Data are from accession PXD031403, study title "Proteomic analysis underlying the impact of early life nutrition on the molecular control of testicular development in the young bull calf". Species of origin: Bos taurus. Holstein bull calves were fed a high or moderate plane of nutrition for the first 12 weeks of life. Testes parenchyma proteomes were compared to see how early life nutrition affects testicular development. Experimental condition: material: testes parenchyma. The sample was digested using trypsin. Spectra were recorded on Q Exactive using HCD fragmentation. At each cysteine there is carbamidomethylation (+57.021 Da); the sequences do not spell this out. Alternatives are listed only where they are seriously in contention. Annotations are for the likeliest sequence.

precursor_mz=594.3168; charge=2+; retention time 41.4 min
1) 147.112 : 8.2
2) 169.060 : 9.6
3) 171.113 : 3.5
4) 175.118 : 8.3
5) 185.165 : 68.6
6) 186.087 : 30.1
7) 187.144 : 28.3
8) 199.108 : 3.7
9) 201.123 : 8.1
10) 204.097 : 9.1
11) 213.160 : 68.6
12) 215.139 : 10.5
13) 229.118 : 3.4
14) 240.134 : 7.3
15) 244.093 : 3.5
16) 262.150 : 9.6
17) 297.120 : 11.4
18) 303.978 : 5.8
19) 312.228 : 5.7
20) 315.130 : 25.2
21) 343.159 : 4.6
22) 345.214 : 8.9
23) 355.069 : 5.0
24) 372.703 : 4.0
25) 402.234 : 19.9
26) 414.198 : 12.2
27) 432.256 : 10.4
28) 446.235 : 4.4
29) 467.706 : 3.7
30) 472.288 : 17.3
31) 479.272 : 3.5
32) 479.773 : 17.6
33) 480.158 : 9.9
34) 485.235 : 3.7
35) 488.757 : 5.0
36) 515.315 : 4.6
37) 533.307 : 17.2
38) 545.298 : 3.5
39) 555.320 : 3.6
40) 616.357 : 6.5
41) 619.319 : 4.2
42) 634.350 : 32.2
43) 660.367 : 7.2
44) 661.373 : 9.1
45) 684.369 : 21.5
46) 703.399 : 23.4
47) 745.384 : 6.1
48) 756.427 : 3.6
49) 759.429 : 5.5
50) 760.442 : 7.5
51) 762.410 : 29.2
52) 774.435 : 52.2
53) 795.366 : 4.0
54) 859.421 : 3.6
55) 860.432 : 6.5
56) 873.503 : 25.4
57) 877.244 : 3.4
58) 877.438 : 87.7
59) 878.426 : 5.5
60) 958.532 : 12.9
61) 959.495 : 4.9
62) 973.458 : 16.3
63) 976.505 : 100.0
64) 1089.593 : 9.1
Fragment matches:
y1 +K: 147.112
y3 +PT: 345.214
y4 +G: 402.234
y5 +L: 515.315
y6 +T: 616.357
y7 +S: 703.399
y8 +A: 774.435
y9 +V: 873.503
b3 +[+42.0106]-SGQ: 315.130
b4 +V: 414.198
b5 +A: 485.235
y8-H2O: 756.427
b2-H2O: 169.060
b3-H2O: 297.120
Best candidate: [+42.0106]-SGQVASTLGPTK (very high)
PTMs: acetylation on the N-terminus; Formula: C50H86N14O19; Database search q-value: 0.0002; Protein's organism: Bos taurus; Order taken from the database: S1-Q3, P10-T11